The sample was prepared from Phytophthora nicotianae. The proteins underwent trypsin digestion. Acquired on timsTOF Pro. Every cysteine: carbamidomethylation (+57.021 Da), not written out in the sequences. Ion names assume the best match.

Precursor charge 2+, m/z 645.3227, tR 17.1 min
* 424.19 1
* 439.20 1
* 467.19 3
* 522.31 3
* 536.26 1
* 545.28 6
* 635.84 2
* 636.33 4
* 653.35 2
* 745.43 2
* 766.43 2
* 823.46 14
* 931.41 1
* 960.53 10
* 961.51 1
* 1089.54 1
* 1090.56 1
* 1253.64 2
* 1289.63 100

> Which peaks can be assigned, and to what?
m/z 522.31: y4
m/z 653.35: y5 +M
m/z 766.43: y6 +L
m/z 823.46: y7 +G
m/z 960.53: y8 +H
m/z 1089.54: y9 +E
m/z 545.28: y9(2+)
m/z 467.19: b4
m/z 931.41: b8
m/z 636.33: y5-NH3
m/z 439.20: a4
m/z 1289.63: precursor

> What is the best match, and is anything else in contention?
AQ[+0.9840]EHGLMYIAR
Match confidence: 98%

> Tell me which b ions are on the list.
b4 and b8.